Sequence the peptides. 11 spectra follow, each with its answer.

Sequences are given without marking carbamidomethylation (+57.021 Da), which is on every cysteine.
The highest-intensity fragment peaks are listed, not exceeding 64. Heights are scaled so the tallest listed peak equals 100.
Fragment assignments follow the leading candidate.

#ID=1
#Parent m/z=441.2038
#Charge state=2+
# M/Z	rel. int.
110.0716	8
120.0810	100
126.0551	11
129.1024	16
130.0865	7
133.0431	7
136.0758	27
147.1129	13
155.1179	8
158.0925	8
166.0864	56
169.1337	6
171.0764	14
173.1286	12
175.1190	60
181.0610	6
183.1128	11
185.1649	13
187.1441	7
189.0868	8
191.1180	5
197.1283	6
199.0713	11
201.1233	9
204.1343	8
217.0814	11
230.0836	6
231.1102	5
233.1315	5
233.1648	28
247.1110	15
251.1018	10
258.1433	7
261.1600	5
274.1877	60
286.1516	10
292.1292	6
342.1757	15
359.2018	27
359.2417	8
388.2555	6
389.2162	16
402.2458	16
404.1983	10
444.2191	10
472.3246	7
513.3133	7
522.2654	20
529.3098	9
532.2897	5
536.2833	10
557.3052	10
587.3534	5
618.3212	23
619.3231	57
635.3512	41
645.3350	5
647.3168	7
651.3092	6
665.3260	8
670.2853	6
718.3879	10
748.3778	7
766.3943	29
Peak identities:
  175.1190 y(1) +R
  274.1877 y(2) +V
  389.2162 y(3) +D
  536.2833 y(4) +F
  665.3260 y(5) +E
  217.0814 b(2) +ES
  158.0925 y(1)-17
  647.3168 y(5)-18
  199.0713 b(2)-18
  189.0868 a(2)
  120.0810 immonium F
Call: ESEFDVR
P(correct): 98%
Not ruled out: none close

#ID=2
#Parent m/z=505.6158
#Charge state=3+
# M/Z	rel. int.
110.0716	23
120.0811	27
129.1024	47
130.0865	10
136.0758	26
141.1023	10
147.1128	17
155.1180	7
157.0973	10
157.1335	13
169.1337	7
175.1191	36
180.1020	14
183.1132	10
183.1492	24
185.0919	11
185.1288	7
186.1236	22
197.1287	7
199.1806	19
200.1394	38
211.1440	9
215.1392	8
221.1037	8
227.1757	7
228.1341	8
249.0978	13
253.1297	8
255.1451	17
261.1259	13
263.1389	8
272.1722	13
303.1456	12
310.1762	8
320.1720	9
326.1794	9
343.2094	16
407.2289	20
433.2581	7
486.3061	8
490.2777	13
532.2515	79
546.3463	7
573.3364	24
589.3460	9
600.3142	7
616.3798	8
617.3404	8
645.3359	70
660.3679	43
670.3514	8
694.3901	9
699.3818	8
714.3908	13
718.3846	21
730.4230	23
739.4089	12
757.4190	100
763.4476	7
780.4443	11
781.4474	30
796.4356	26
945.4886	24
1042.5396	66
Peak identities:
  175.1191 y(1) +R
  272.1722 y(2) +P
  486.3061 y(4) +TL
  573.3364 y(5) +S
  660.3679 y(6) +S
  757.4190 y(7) +P
  320.1720 b(2) +YR
  532.2515 b(4) +PD
  645.3359 b(5) +L
  255.1451 y(2)-17
  739.4089 y(7)-18
  303.1456 b(2)-17
  617.3404 a(5)
  136.0758 immonium Y
Call: YRPDLLPSSTLPR
P(correct): 99%
Not ruled out: none close

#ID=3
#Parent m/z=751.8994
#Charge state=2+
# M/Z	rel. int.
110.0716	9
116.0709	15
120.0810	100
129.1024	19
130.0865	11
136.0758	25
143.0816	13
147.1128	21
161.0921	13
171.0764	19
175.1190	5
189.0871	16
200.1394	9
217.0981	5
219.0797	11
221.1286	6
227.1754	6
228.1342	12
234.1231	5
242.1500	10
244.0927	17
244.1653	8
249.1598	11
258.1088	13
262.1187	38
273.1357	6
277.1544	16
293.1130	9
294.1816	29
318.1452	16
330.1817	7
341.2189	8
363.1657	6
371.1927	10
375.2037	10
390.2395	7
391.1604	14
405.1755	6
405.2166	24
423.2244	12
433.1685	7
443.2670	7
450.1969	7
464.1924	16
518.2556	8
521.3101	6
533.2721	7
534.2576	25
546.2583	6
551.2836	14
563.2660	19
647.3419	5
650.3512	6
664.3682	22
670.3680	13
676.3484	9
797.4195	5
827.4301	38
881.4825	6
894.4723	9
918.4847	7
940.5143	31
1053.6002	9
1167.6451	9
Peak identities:
  147.1128 y(1) +K
  294.1816 y(2) +F
  423.2244 y(3) +E
  551.2836 y(4) +Q
  664.3682 y(5) +L
  827.4301 y(6) +Y
  940.5143 y(7) +L
  1053.6002 y(8) +L
  1167.6451 y(9) +N
  189.0871 b(2) +ST
  450.1969 b(4) +FN
  129.1024 y(1)-18
  130.0865 y(1)-17
  277.1544 y(2)-17
  405.2166 y(3)-18
  533.2721 y(4)-18
  534.2576 y(4)-17
  647.3419 y(5)-17
  171.0764 b(2)-18
  318.1452 b(3)-18
  433.1685 b(4)-17
  546.2583 b(5)-17
  161.0921 a(2)
  200.1394 internal NL-28
  227.1754 internal LL
  228.1342 internal NL
  234.1231 internal FN-28
  242.1500 internal LQ
  258.1088 internal QE
  262.1187 internal FN
  341.2189 internal NLL
  363.1657 internal TFN
  371.1927 internal LQE
  375.2037 internal FNL
  390.2395 internal LLY
  405.1755 internal QEF
  120.0810 immonium F
  136.0758 immonium Y
Call: STFNLLYLQEFK
P(correct): 99%
Not ruled out: none close

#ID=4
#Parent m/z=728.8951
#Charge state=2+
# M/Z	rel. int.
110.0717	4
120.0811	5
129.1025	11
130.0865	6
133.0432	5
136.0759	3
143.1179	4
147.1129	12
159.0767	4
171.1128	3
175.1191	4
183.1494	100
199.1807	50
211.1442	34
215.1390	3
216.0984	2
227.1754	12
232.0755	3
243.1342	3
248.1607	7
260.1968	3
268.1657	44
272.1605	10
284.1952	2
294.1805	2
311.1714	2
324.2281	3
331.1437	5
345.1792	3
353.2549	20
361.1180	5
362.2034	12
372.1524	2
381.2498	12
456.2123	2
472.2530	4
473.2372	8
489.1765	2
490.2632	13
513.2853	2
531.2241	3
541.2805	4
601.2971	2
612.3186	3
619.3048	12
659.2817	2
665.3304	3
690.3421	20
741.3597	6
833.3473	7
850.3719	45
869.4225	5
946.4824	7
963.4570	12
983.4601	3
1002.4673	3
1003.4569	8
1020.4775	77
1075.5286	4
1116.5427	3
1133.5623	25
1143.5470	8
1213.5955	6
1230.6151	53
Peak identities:
  147.1129 y(1) +K
  248.1607 y(2) +T
  362.2034 y(3) +N
  490.2632 y(4) +Q
  619.3048 y(5) +E
  690.3421 y(6) +A
  850.3719 y(7) +C
  963.4570 y(8) +L
  1020.4775 y(9) +G
  1133.5623 y(10) +L
  1230.6151 y(11) +P
  227.1754 b(2) +LI
  324.2281 b(3) +P
  129.1025 y(1)-18
  130.0865 y(1)-17
  345.1792 y(3)-17
  472.2530 y(4)-18
  473.2372 y(4)-17
  601.2971 y(5)-18
  833.3473 y(7)-17
  1002.4673 y(9)-18
  1003.4569 y(9)-17
  1116.5427 y(10)-17
  1213.5955 y(11)-17
  199.1807 a(2)
  143.1179 internal LG-28
  171.1128 internal LG
  183.1494 internal IP-28
  211.1442 internal IP
  216.0984 internal NT
  232.0755 internal CA
  268.1657 internal PLG
  284.1952 internal LGL
  331.1437 internal GLC
  361.1180 internal CAE
  372.1524 internal EQN
  381.2498 internal IPLG
  489.1765 internal CAEQ
  541.2805 internal PLGLC
  612.3186 internal PLGLCA
  133.0432 immonium C(cam)
Call: LIPLGLCAEQNTK
P(correct): 99%
Not ruled out: none close

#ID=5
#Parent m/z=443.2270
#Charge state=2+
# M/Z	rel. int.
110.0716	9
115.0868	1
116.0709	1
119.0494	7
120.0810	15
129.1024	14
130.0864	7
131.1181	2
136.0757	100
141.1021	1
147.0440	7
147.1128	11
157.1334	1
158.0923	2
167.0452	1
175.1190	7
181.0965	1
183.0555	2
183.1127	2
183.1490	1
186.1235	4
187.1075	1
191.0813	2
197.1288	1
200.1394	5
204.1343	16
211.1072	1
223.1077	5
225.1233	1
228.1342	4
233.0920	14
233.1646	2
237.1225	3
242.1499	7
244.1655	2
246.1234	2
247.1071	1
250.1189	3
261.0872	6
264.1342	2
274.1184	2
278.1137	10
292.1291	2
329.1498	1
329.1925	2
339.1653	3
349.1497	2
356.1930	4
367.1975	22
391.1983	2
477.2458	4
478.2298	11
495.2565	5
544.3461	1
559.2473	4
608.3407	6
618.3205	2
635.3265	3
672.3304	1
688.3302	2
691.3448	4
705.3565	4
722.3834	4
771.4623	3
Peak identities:
  147.1128 y(1) +K
  204.1343 y(2) +G
  367.1975 y(3) +Y
  495.2565 y(4) +Q
  608.3407 y(5) +I
  722.3834 y(6) +N
  278.1137 b(2) +YN
  391.1983 b(3) +I
  129.1024 y(1)-18
  130.0864 y(1)-17
  186.1235 y(2)-18
  187.1075 y(2)-17
  477.2458 y(4)-18
  478.2298 y(4)-17
  705.3565 y(6)-17
  261.0872 b(2)-17
  250.1189 a(2)
  200.1394 internal NI-28
  228.1342 internal NI
  242.1499 internal IQ
  264.1342 internal QY-28
  292.1291 internal QY
  349.1497 internal QYG
  356.1930 internal NIQ
  136.0757 immonium Y
Call: YNIQYGK
P(correct): 99%
Not ruled out: none close

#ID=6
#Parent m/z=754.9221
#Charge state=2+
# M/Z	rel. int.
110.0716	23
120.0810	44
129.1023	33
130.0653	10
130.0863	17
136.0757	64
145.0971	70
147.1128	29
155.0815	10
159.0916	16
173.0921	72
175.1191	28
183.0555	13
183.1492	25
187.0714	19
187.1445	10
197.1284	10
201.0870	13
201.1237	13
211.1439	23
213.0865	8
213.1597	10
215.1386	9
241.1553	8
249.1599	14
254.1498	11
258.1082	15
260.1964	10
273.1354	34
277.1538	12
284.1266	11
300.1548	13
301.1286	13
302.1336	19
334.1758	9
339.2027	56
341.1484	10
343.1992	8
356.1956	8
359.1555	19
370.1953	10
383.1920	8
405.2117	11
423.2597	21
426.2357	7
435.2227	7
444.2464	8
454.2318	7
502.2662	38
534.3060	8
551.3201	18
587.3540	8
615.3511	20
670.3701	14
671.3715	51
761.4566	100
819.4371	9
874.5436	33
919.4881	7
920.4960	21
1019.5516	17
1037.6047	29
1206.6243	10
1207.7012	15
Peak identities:
  147.1128 y(1) +K
  260.1964 y(2) +L
  423.2597 y(3) +Y
  551.3201 y(4) +Q
  761.4566 y(6) +PI
  874.5436 y(7) +L
  1037.6047 y(8) +Y
  1207.7012 y(10) +GL
  173.0921 b(2) +TA
  302.1336 b(3) +E
  359.1555 b(4) +G
  129.1023 y(1)-18
  130.0863 y(1)-17
  155.0815 b(2)-18
  284.1266 b(3)-18
  341.1484 b(4)-18
  454.2318 b(5)-18
  145.0971 a(2)
  183.1492 internal LP-28
  187.0714 internal EG
  201.0870 internal AE
  211.1439 internal LP
  249.1599 internal LY-28
  258.1082 internal AEG
  277.1538 internal LY
  300.1548 internal EGL
  334.1758 internal GLY
  339.2027 internal PIQ
  405.2117 internal IQY
  502.2662 internal PIQY
  615.3511 internal PIQYL
  136.0757 immonium Y
Call: TAEGLYLPIQYLK
P(correct): 99%
Not ruled out: none close

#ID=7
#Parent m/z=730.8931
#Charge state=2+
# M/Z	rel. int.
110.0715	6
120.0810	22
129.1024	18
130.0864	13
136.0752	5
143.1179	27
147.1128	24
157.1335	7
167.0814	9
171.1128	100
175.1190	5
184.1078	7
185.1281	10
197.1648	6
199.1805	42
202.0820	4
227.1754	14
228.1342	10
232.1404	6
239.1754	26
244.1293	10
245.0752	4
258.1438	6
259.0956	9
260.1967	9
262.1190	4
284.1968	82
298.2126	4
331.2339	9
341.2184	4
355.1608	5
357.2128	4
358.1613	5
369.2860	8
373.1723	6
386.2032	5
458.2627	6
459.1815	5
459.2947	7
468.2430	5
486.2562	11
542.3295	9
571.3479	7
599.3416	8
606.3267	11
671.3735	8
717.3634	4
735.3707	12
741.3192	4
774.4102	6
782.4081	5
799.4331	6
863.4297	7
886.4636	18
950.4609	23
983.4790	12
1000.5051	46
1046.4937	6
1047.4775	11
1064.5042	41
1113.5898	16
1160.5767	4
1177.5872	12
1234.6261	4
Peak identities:
  147.1128 y(1) +K
  260.1967 y(2) +L
  331.2339 y(3) +A
  459.2947 y(4) +Q
  606.3267 y(5) +M(ox)
  735.3707 y(6) +E
  863.4297 y(7) +Q
  950.4609 y(8) +S
  1064.5042 y(9) +N
  1177.5872 y(10) +I
  171.1128 b(2) +VA
  284.1968 b(3) +L
  129.1024 y(1)-18
  130.0864 y(1)-17
  542.3295 y(5)-64
  671.3735 y(6)-64
  717.3634 y(6)-18
  799.4331 y(7)-64
  886.4636 y(8)-64
  1000.5051 y(9)-64
  1046.4937 y(9)-18
  1047.4775 y(9)-17
  1113.5898 y(10)-64
  143.1179 a(2)
  157.1335 internal AL-28
  185.1281 internal AL
  199.1805 internal LI-28
  202.0820 internal NS
  227.1754 internal LI
  228.1342 internal IN
  298.2126 internal ALI
  341.2184 internal LIN
  459.1815 internal NSQE
Call: VALINSQEM(ox)QALK
P(correct): 99%
Not ruled out: none close

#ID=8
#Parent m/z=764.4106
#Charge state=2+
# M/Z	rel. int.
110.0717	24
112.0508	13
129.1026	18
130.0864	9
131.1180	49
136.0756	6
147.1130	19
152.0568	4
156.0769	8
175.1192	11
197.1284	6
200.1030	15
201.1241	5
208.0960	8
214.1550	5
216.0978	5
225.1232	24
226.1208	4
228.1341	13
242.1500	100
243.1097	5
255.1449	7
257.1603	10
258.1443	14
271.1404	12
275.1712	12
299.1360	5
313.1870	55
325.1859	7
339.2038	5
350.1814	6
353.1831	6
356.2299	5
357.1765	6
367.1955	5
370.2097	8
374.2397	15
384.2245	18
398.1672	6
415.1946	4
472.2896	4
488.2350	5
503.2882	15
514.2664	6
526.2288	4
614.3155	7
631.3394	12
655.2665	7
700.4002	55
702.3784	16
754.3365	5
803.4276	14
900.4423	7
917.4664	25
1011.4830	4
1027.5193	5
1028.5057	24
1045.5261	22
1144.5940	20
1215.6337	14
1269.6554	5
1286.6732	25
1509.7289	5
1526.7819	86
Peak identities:
  147.1130 y(1) +K
  275.1712 y(2) +Q
  374.2397 y(3) +V
  631.3394 y(5) +QE
  702.3784 y(6) +A
  803.4276 y(7) +T
  917.4664 y(8) +N
  1045.5261 y(9) +Q
  1144.5940 y(10) +V
  1215.6337 y(11) +A
  1286.6732 y(12) +A
  242.1500 b(2) +LQ
  313.1870 b(3) +A
  384.2245 b(4) +A
  129.1026 y(1)-18
  130.0864 y(1)-17
  257.1603 y(2)-18
  258.1443 y(2)-17
  356.2299 y(3)-18
  614.3155 y(5)-17
  900.4423 y(8)-17
  1027.5193 y(9)-18
  1028.5057 y(9)-17
  514.2664 y(9)-18^2+
  1269.6554 y(12)-17
  225.1232 b(2)-17
  367.1955 b(4)-17
  214.1550 a(2)
  200.1030 internal QA
  216.0978 internal NT
  228.1341 internal VQ
  243.1097 internal QN
  271.1404 internal QAA
  357.1765 internal QEV
  370.2097 internal QAAV
  415.1946 internal QNTA
Call: LQAAVQNTAQEVQK
P(correct): 99%
Not ruled out: none close
Source protein: Apolipophorin-3 (LOC118274630, A0A2H1WC10)
Position in protein: 130-143

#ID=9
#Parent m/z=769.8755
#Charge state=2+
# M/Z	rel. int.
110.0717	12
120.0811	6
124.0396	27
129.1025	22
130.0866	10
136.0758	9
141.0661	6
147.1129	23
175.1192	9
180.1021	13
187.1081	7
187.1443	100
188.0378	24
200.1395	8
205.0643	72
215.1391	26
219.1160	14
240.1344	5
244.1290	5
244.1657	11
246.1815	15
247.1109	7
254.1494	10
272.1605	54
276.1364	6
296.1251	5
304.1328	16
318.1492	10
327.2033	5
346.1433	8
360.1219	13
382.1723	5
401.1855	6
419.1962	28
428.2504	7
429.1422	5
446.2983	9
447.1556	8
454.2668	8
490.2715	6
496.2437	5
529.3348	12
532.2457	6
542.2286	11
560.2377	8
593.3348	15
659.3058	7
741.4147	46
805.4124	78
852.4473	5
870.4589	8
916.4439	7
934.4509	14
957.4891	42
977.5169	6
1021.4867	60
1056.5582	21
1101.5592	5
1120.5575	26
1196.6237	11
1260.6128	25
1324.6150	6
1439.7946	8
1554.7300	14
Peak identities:
  147.1129 y(1) +K
  246.1815 y(2) +V
  446.2983 y(4) +SI
  593.3348 y(5) +M(ox)
  805.4124 y(7) +PD
  934.4509 y(8) +E
  1021.4867 y(9) +S
  1120.5575 y(10) +V
  1324.6150 y(12) +GM(ox)
  215.1391 b(2) +TL
  272.1605 b(3) +G
  419.1962 b(4) +M(ox)
  129.1025 y(1)-18
  130.0866 y(1)-17
  529.3348 y(5)-64
  741.4147 y(7)-64
  870.4589 y(8)-64
  916.4439 y(8)-18
  957.4891 y(9)-64
  1056.5582 y(10)-64
  1260.6128 y(12)-64
  254.1494 b(3)-18
  401.1855 b(4)-18
  454.2668 b(5)-64
  187.1443 a(2)
  244.1657 a(3)
  187.1081 internal VS
  205.0643 internal GM(ox)
  219.1160 internal M(ox)V-28
  247.1109 internal M(ox)V
  304.1328 internal GM(ox)V
  318.1492 internal LGM(ox)
  360.1219 internal PDM(ox)
  447.1556 internal PDM(ox)S
  560.2377 internal PDM(ox)SI
  659.3058 internal PDM(ox)SIV
Call: TLGM(ox)VSEPDM(ox)SIVK
P(correct): 99%
Not ruled out: none close

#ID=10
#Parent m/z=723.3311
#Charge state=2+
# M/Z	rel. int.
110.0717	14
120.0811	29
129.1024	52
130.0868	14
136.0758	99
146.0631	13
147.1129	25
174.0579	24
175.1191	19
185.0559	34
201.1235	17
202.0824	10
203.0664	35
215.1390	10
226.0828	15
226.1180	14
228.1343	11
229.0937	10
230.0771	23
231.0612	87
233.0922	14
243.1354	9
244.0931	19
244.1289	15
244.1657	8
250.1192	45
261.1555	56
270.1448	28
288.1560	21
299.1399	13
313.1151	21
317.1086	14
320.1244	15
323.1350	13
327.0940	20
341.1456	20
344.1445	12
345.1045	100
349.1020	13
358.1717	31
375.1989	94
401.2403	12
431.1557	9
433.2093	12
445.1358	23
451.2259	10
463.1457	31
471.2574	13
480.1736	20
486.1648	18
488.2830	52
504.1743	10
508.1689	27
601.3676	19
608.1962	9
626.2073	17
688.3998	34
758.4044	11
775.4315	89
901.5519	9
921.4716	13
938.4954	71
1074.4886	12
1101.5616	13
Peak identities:
  147.1129 y(1) +K
  261.1555 y(2) +N
  375.1989 y(3) +N
  488.2830 y(4) +L
  601.3676 y(5) +L
  688.3998 y(6) +S
  775.4315 y(7) +S
  938.4954 y(8) +Y
  1101.5616 y(9) +Y
  231.0612 b(2) +DD
  345.1045 b(3) +N
  508.1689 b(4) +Y
  129.1024 y(1)-18
  130.0868 y(1)-17
  244.1289 y(2)-17
  358.1717 y(3)-17
  471.2574 y(4)-17
  758.4044 y(7)-17
  921.4716 y(8)-17
  327.0940 b(3)-18
  203.0664 a(2)
  317.1086 a(3)
  480.1736 a(4)
  201.1235 internal SL
  202.0824 internal DN-28
  228.1343 internal LN
  229.0937 internal NN
  230.0771 internal DN
  270.1448 internal SSL-18
  288.1560 internal SSL
  401.2403 internal SSLL
  136.0758 immonium Y
Call: DDNYYSSLLNNK
P(correct): 99%
Not ruled out: none close
Source protein: Phosphatidylserine decarboxylase proenzyme, mitochondrial (LOC118281176, A0A9R0DJY1)
Position in protein: 204-215

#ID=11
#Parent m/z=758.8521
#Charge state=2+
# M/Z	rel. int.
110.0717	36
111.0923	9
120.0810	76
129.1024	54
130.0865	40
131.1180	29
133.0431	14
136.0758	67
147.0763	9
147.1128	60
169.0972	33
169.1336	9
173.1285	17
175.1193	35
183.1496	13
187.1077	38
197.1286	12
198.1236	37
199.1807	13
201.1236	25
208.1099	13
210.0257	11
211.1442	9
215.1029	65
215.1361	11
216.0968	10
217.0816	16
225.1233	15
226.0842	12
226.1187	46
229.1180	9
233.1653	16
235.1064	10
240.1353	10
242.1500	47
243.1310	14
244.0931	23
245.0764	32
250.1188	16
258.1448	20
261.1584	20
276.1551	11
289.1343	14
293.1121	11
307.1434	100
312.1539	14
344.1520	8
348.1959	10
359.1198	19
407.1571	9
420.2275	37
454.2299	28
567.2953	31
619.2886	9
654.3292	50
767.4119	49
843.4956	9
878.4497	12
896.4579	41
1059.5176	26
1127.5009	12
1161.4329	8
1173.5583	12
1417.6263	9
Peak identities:
  147.1128 y(1) +K
  307.1434 y(2) +C
  420.2275 y(3) +L
  567.2953 y(4) +F
  654.3292 y(5) +S
  767.4119 y(6) +L
  896.4579 y(7) +E
  1059.5176 y(8) +Y
  1173.5583 y(9) +N
  1417.6263 y(11) +DE
  215.1029 b(2) +VD
  129.1024 y(1)-18
  130.0865 y(1)-17
  289.1343 y(2)-18
  878.4497 y(7)-18
  187.1077 a(2)
  173.1285 internal LS-28
  201.1236 internal LS
  216.0968 internal EN-28
  217.0816 internal DE-28
  226.0842 internal EN-18
  233.1653 internal FL-28
  235.1064 internal SF
  244.0931 internal EN
  245.0764 internal DE
  261.1584 internal FL
  293.1121 internal YE
  359.1198 internal DEN
  407.1571 internal ENY
  120.0810 immonium F
  133.0431 immonium C(cam)
  136.0758 immonium Y
Call: VDENYELSFLCK
P(correct): 99%
Not ruled out: none close

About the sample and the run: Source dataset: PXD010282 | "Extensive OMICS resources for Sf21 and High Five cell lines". Organisms in this study: Spodoptera frugiperda and Trichoplusia ni. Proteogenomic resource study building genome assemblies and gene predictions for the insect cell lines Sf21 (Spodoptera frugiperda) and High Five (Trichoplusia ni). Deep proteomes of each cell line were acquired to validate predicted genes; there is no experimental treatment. Cleaved with trypsin. Where isotope peaks gave a fragment's charge, it was converted to its singly charged m/z.